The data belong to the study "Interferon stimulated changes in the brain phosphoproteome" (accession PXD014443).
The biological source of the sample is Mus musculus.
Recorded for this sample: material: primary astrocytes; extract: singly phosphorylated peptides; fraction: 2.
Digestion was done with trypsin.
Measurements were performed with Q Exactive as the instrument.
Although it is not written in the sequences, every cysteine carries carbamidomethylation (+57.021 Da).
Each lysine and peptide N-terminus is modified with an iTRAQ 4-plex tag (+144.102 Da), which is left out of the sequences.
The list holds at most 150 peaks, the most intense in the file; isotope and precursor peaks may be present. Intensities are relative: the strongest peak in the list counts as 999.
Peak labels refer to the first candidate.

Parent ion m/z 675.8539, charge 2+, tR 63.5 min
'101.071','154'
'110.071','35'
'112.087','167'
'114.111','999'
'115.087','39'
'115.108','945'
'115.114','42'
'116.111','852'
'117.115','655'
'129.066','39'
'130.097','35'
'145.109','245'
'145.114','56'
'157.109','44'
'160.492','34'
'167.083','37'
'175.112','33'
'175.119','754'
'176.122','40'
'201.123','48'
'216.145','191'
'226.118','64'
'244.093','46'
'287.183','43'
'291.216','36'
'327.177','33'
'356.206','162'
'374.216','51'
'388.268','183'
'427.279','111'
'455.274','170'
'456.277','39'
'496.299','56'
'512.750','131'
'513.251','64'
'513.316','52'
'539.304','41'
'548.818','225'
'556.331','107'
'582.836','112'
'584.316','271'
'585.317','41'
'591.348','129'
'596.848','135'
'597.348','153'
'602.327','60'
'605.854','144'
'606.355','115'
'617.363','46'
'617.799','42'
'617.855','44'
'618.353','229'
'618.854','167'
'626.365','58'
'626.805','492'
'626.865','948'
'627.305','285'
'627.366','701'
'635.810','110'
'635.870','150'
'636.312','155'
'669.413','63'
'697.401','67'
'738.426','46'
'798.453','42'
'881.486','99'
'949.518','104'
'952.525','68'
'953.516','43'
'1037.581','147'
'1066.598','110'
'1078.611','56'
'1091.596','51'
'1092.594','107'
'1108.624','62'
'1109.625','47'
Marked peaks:
- y1, 175.12
- y4, 556.33
- y5, 669.41
- y6, 798.45
- b1, 216.15
- b2, 287.18
- y1-H2O, 157.11
- y4-NH3, 539.30
- y9-H3PO4, 1037.58
- b3-H3PO4, 356.21
- b4-H3PO4, 455.27
- b5-H3PO4, 584.32
- b6-H3PO4, 697.40
- b9-H3PO4, 1078.61
- precursor-H3PO4^2+, 626.87
- immonium Q, 101.07
- immonium R-NH3, 112.09
- cleaved tag, 145.11
- tag reporter, 114.11
- tag reporter, 115.11
- tag reporter, 115.11
- tag reporter, 116.11
- tag reporter, 117.12
- y1 iso1, 176.12
- b4-H3PO4 iso1, 456.28
- b5-H3PO4 iso1, 585.32
- precursor-H3PO4^2+ iso1, 627.37
Proposed peptide: AAS[+79.9663]VELPQRR
Probability: 99%
PTMs: phosphorylation on S3 | Elemental formula: C51[13C]3H96N18[15N]O19P | Theoretical neutral mass: 1349.6938 Da | Share of listed intensity explained: 63% | Cleavages seen: 6 of 9 | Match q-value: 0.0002 | From protein: Striated muscle-specific serine/threonine-protein kinase (Speg, Q62407) | Taxon: Mus musculus | Order not fixed by the main ion series: S3-V4, P7-R9